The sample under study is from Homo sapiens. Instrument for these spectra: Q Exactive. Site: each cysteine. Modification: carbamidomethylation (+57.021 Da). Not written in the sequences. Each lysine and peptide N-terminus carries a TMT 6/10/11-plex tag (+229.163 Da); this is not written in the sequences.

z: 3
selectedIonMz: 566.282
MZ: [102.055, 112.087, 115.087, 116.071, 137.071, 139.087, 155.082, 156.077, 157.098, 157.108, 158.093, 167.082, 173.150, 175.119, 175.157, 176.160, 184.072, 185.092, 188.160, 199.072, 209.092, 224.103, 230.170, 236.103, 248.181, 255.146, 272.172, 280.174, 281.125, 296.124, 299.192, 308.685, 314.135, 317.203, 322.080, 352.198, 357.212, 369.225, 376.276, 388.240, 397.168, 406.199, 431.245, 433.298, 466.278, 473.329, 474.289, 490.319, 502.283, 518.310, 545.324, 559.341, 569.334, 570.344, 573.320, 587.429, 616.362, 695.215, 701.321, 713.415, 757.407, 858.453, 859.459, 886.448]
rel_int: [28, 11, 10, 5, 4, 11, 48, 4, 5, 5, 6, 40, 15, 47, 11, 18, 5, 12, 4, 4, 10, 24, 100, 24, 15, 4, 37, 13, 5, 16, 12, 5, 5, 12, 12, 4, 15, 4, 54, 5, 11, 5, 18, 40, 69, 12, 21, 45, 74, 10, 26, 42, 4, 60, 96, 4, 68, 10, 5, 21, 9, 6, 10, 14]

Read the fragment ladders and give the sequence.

A neutral mass of 1695.824 Da follows from the precursor at m/z 566.282 with charge 3+.

In the y series, reading runs from the C-terminus and begins at water plus a proton (19.018):
y1 376.276: +357.258 = K(+229.16)
y2 433.298: +57.022 = G
y3 490.319: +57.021 = G
The gap from the last y ion to the whole peptide (MH+) is 1206.51, which corresponds to residues not identified by this step

From the N-terminus, the b series, with one proton (1.007) as its origin:
b1 317.203: +316.196 = S with the terminal +229.16
b ion 431.245: +114.042 = possibly N, or G + G
b ion 502.283: +71.038 = A
b ion 573.320: +71.037 = A
b ion 757.407: +184.087 = a gap, perhaps P + S
b ion 886.448: +129.041 = E

Between the cleavages of b 886.448 and y 490.319, by the precursor mass: 321.07 = residues not identified by this step

What the steps support is S[gap 114.042]AA[gap 184.087]E[gap 321.07]GGK; they leave the rest open.

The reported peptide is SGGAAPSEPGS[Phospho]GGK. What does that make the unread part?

114.042: GG, 114.043 by calculation
184.087: PS, 184.085 by calculation
321.07: PGS[Phospho], 321.073 by calculation
Its calculated mass is 1695.823 Da, and the precursor gives 1695.824.

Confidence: 0.99
Peak identities:
ion	m/z
intact tag	230.170
b5	573.320
b4	502.283
y5-H3PO4	616.362
y1	376.276
y3	490.319
y4-H3PO4	559.341
y2	433.298
immonium E	102.055
a5	545.324
y6-H3PO4	713.415
a4	474.289
b3	431.245
int. PSE-H2O	296.124
y6-H3PO4++	357.212
b8	886.448
y4-H3PO4++	280.174
int. PGS[Phospho]	322.080
b1	317.203
b7	757.407
a8	858.453
y5-H3PO4++	308.685
int. PSE	314.135
y6++	406.199